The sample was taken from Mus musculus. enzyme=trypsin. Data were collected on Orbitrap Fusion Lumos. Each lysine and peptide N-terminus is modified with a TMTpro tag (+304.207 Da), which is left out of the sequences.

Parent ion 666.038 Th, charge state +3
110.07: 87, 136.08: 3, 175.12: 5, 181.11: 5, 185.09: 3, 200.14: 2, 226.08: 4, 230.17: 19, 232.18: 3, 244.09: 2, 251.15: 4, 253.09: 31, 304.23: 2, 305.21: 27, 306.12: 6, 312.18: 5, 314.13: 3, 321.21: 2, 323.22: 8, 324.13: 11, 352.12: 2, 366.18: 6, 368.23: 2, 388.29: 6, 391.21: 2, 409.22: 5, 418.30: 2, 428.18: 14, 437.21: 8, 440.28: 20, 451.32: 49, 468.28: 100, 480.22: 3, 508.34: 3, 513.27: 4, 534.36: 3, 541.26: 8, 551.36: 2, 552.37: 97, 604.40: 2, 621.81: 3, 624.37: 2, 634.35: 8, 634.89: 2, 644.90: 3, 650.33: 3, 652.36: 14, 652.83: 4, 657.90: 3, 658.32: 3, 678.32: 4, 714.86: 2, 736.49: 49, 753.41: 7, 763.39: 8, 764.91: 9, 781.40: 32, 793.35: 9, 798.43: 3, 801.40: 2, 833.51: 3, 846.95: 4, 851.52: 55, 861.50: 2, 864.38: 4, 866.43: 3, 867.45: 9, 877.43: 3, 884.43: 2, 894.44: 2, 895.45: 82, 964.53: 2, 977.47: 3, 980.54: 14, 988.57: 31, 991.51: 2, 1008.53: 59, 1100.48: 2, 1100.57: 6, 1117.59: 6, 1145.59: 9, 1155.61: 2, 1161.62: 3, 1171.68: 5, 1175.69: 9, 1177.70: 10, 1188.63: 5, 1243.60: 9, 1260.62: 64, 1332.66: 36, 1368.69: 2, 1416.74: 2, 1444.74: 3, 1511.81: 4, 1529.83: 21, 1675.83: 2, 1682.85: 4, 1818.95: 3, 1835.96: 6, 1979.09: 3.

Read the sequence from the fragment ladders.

For the precursor at m/z 666.038 in charge state 3+, the neutral mass is 1995.092 Da.

We read the y series from the C-terminus, starting from water plus a proton (19.018):
y1 451.32: +432.30 = K(+304.21)
y2 552.37: +101.05 = T
y4 736.49: +184.12 = perhaps A + L/I (order unknown)
y5 851.52: +115.03 = D
y6 988.57: +137.05 = H
Last y ion to MH+: 1007.53 = an unassigned stretch

From a start of one proton (1.007), the b ions read from the N-terminal end:
b1 468.28: +467.27 = Y with the terminal +304.21
b3 652.36: +184.08 = perhaps P + S (order unknown)
b4 781.40: +129.04 = E
b5 895.45: +114.05 = N
b6 1008.53: +113.08 = L/I
b7 1145.59: +137.06 = H
b8 1260.62: +115.03 = D
b10 1444.74: +184.12 = perhaps A + L/I (order unknown)
MH+ less water exceeds the last b ion by 533.35, corresponding to perhaps K(+304.21) + T (order unknown)

Reading, N- to C-terminus: Y{184.08}ENLHD{184.12}TK (unresolved stretches are given as masses). Leu and Ile weigh the same, so both are written L.

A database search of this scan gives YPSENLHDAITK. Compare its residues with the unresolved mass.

184.08 Da is PS, whose residues add up to 184.085.
184.12 Da is AI, whose residues add up to 184.121.
The whole peptide comes to 1995.092 Da, against 1995.092 measured.

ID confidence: confident
Annotated peaks:
mz,ion
110.07,imm H
136.08,imm Y
185.09,int PS
226.08,int EN-H2O
244.09,int EN
251.15,int LH
253.09,int HD
305.21,intact tag
314.13,int PSE
324.13,int HDA
366.18,int LHD
428.18,int PSEN
437.21,int LHDA
440.28,a1
451.32,y1
468.28,b1
480.22,int NLHD
534.36,y2-H2O
541.26,int PSENL
552.37,y2
621.81,b8-H2O^2+
624.37,a3
634.35,b3-H2O
652.36,b3
678.32,int PSENLH
736.49,y4
753.41,a4
763.39,b4-H2O
764.91,y11^2+
781.40,b4
833.51,y5-H2O
851.52,y5
867.45,a5
877.43,b5-H2O
895.45,b5
980.54,a6
988.57,y6
991.51,b6-NH3
1008.53,b6
1117.59,a7
1145.59,b7
1243.60,b8-NH3
1260.62,b8
1416.74,a10
1444.74,b10
1511.81,y11-NH3